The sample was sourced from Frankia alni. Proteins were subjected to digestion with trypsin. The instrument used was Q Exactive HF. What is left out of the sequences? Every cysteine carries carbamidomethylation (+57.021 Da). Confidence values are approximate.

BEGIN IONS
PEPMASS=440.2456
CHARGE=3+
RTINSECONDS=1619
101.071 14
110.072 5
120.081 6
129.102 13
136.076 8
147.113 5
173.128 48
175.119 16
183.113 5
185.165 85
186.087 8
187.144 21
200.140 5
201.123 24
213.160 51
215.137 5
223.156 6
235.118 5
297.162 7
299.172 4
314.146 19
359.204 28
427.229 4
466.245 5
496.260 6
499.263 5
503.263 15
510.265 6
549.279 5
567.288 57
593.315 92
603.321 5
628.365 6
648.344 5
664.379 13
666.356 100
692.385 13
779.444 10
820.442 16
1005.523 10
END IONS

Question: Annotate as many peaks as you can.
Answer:
* 101.071 = imm. Q
* 110.072 = imm. H
* 173.128 = a2
* 175.119 = y1
* 183.113 = b2-18
* 201.123 = b2
* 297.162 = y5^2+
* 299.172 = int. LGQ
* 314.146 = int. GQQ
* 359.204 = y3
* 427.229 = int. LGQQ
* 466.245 = y8-17^2+
* 496.260 = y4
* 503.263 = y9^2+
* 593.315 = y5
* 603.321 = y11^2+
* 692.385 = y6
* 820.442 = y7
* 1005.523 = y9

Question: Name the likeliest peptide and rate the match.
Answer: ISLGQQVPHPSR
ID confidence: 0.99

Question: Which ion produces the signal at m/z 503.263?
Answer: That's y9^2+ at m/z 503.263, in other words the last 9 residues (GQQVPHPSR), charge 2+.

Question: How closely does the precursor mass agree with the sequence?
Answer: Taking 440.2457 as the calculated m/z, the error equals -0.3 ppm.

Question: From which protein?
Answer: Oxidoreductase (FRAAL4779, Q0RGG7), residues 206 to 217.